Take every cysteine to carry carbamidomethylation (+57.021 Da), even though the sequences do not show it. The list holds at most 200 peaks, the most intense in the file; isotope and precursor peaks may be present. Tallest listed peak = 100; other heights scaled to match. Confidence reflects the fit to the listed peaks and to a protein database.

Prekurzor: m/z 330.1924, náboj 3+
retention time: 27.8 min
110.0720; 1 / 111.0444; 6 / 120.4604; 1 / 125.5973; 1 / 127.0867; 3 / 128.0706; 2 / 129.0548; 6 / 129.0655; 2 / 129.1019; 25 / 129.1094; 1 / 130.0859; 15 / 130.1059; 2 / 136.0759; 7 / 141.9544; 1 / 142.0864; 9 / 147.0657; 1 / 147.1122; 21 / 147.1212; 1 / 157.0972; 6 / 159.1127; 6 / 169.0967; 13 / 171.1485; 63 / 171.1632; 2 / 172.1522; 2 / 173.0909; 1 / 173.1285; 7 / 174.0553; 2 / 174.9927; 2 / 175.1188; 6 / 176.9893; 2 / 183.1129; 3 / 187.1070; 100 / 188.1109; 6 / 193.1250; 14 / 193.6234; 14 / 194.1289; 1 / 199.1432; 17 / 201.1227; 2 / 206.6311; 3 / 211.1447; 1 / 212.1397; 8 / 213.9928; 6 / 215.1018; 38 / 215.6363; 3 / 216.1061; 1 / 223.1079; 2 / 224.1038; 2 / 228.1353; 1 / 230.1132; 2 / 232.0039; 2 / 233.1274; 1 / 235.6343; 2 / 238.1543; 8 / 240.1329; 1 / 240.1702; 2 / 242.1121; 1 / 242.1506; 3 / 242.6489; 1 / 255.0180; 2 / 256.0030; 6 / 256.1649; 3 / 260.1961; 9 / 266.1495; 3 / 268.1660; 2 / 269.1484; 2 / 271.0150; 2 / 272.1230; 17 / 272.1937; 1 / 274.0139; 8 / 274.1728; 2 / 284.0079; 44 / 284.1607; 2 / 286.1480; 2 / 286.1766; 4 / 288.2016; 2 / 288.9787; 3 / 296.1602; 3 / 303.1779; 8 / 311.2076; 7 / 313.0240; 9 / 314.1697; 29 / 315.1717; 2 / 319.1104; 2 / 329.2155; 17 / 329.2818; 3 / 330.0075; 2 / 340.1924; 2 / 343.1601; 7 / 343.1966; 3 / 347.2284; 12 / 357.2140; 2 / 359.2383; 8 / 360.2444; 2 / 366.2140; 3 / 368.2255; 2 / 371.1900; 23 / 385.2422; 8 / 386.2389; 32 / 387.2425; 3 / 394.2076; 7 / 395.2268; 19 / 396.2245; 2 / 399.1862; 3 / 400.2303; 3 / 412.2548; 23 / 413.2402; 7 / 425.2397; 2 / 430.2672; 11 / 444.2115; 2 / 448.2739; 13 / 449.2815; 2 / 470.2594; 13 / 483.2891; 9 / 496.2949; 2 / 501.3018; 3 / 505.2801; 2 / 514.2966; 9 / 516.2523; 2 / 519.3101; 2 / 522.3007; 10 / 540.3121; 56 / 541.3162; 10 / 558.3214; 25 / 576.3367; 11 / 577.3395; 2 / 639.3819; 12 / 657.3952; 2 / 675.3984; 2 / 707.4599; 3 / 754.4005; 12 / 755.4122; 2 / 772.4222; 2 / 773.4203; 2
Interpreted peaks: 171.1485 a2, 314.1697 b3, 558.3214 y6-18, 129.1019 y1-18, 371.1900 int(VDVG), 147.1122 y1, 395.2268 b4-18, 199.1432 b2, 272.1230 int(DVG), 329.2155 y3-18, 130.0859 y1-17, 470.2594 b5, 448.2739 y4, 347.2284 y3, 576.3367 y6, 430.2672 y4-18, 260.1961 y2, 385.2422 a4, 413.2402 b4, 343.1601 int(DVGA), 286.1766 a3, 501.3018 y5-18, 296.1602 b3-18, 215.6363 y4-18^2+, 772.4222 y8-18, 657.3952 y7-18, 315.1717 b3 isotope, 519.3101 y5, 577.3395 y6 isotope, 130.1059 y1-18 isotope, 675.3984 y7, 773.4203 y8-18 isotope, 230.1132 int(GAT), 449.2815 y4 isotope, 172.1522 a2 isotope, 228.1353 int(VGA)
Assignment: VVDVGATSLK (0.99)
Modified residues: none
Molecular formula: C43H77N11O15
Theoretical neutral mass: 987.5601 Da
Error: -4.7 ppm
Explained intensity: 38%
From protein: Ras-related protein Rab-17 (RAB17, Q9H0T7)
Species: Homo sapiens
Precursor neutral mass: 987.555 Da
Residues whose order the peaks leave open: none

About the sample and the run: Sample from Homo sapiens. Protein digestion was performed with trypsin. The data were collected using HCD fragmentation.